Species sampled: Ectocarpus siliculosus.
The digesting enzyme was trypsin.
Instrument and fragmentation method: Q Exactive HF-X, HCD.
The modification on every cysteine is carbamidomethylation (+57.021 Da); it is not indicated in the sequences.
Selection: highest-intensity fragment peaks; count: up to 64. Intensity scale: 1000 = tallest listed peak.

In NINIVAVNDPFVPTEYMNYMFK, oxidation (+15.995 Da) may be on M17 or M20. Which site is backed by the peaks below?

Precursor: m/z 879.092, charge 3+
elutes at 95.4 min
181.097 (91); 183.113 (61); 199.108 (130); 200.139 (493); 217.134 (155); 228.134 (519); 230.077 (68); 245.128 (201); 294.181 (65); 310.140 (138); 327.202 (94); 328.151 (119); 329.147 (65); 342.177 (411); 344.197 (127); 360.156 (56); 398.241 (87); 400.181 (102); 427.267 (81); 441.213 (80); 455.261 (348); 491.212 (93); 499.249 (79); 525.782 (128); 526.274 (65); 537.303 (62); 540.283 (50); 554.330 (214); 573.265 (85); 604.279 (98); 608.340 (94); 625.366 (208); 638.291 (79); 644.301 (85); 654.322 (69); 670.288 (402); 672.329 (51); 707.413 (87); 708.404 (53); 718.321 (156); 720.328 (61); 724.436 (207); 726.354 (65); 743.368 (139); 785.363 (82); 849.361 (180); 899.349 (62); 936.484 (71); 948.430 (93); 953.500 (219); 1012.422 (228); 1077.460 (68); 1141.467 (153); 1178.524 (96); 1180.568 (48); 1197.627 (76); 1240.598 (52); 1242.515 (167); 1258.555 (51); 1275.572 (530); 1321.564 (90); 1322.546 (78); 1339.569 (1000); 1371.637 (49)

The ion evidence from y3 at 441.213, y4 at 604.279 and y5 at 718.321 matches a modified M20 and not a modification on M17. With the modification at M20, the peptide reads NINIVAVNDPFVPTEYMNYM(ox)FK.

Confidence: 0.99
Marked peaks: internal PT-H2O (181.097); internal PT (199.108); a2 (200.139); internal PF-CO (217.134); b2 (228.134); internal ND (230.077); internal PF (245.128); y2 (294.181); internal PTE-H2O (310.140); internal NIV (327.202); internal PTE (328.151); internal VND (329.147); b3 (342.177); internal PFV (344.197); internal DPF (360.156); internal NIVA (398.241); internal AVND (400.181); a4 (427.267); y3 (441.213); b4 (455.261); internal PTEY (491.212); b5-NH3 (537.303); y4-CH4SO (540.283); b5 (554.330); y4 (604.279); b6-NH3 (608.340); b6 (625.366); y10-CH4SO²⁺ (638.291); y5-CH4SO (654.322); y10²⁺ (670.288); b7-NH3 (707.413); y5 (718.321); b7 (724.436); y6-CH4SO (785.363); y6 (849.361); b9-NH3 (936.484); y7-CH4SO (948.430); b9 (953.500); y7 (1012.422); y8 (1141.467); y9-CH4SO (1178.524); b11 (1197.627); y9 (1242.515); y10-CH4SO (1275.572); y10-H2O (1321.564); y10-NH3 (1322.546); y10 (1339.569)